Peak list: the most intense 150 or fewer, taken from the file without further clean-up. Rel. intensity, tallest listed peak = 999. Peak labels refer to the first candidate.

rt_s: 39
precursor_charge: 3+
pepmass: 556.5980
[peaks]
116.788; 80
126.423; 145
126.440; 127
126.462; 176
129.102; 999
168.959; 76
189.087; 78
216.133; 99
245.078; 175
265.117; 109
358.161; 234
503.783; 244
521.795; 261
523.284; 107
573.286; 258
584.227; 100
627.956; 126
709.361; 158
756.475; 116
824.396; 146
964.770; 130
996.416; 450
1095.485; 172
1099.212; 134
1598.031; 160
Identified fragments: y4 (523.284) | y6 (709.361) | y7 (824.396) | y9 (996.416) | y10 (1095.485) | b2 (216.133) | b5 (573.286) | y1-H2O (129.102) | internal DEI (358.161)
Candidate: SKDEIVGDDGETM[Oxidation]KK [90%]
Chemical formula: C67H114N18O29S
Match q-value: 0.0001
Observed mass: 1666.772 Da
Order not fixed by the main ion series: S1-K2, D3-I5, G7-D8, G10-E11, T12-K15

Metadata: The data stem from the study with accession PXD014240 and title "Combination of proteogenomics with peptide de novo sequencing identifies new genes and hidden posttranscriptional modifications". In terms of species, the sample is from Sordaria macrospora. Proteolysis: trypsin.